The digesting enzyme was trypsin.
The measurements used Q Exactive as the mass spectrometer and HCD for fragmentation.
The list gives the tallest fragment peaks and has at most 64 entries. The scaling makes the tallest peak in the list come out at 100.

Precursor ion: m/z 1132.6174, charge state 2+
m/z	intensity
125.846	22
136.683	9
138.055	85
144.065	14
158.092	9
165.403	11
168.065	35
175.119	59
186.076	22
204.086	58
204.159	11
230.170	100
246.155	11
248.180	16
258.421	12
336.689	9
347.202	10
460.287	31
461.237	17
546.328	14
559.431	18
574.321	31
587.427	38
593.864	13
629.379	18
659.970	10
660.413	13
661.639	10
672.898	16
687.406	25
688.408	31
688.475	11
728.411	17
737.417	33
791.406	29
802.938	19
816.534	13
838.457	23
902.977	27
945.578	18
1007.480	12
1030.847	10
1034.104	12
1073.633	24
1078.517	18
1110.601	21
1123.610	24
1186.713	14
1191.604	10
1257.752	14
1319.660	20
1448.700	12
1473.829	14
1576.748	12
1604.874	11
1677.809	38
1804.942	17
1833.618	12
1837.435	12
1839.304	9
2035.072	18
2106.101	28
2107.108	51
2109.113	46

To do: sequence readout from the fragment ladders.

The neutral mass is 2263.220 Da for the 2+ precursor at m/z 1132.6174.

We read the y series from the C-terminus, starting from water plus a proton (19.018):
y1 175.119: +156.101 = R
y2 246.155: +71.036 = A
y3 347.202: +101.047 = T
y4 460.287: +113.085 = L/I
y? 791.406: +331.119 = a stretch of undetermined residues
y? 1007.480: +216.074 = tentatively D + T, or E + S, order unknown
y? 1078.517: +71.037 = A
y? 1191.604: +113.087 = L/I
y? 1319.660: +128.056 = Q
y? 1448.700: +129.040 = E
y? 1576.748: +128.048 = Q
y? 1677.809: +101.061 = T
Whole peptide (MH+) minus the last y ion: 586.42 = K(+229.16) with the terminal +229.16

b series, N-terminal residue first, counted from a proton (1.007):
b1 587.427: +586.420 = K(+229.16) with the terminal +229.16
b2 688.475: +101.048 = T
b3 816.534: +128.059 = Q
b4 945.578: +129.044 = E
b5 1073.633: +128.055 = Q
b6 1186.713: +113.080 = L/I
b7 1257.752: +71.039 = A
b9 1473.829: +216.077 = tentatively D + T, or E + S, order unknown
b10 1604.874: +131.045 = M
b12 1804.942: +200.068 = tentatively A + E, order unknown

So far the sequence reads (+229.16)-K(+229.16)TQEQLA<216.077>M<200.068>LTAR, with masses in place of the unread parts. Leu and Ile weigh the same, so both are written L.

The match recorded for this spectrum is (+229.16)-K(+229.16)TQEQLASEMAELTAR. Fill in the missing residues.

216.077 = SE (calculated 216.075)
200.068 = AE (calculated 200.080)
The whole peptide comes to 2263.225 Da, against 2263.220 measured.

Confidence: near certain
Peaks accounted for: [(158.092, "y1-NH3"), (175.119, "y1"), (230.170, "intact tag"), (246.155, "y2"), (347.202, "y3"), (460.287, "y4"), (559.431, "a1"), (587.427, "b1"), (672.898, "b8++"), (688.475, "b2"), (728.411, "b9-H2O++"), (737.417, "b9++"), (791.406, "y7"), (802.938, "b10++"), (816.534, "b3"), (838.457, "b11++"), (902.977, "b12++"), (945.578, "b4"), (1007.480, "y9"), (1073.633, "b5"), (1078.517, "y10"), (1123.610, "prec-H2O++"), (1186.713, "b6"), (1191.604, "y11"), (1257.752, "b7"), (1319.660, "y12"), (1448.700, "y13"), (1473.829, "b9"), (1576.748, "y14"), (1604.874, "b10"), (1677.809, "y15"), (1804.942, "b12")]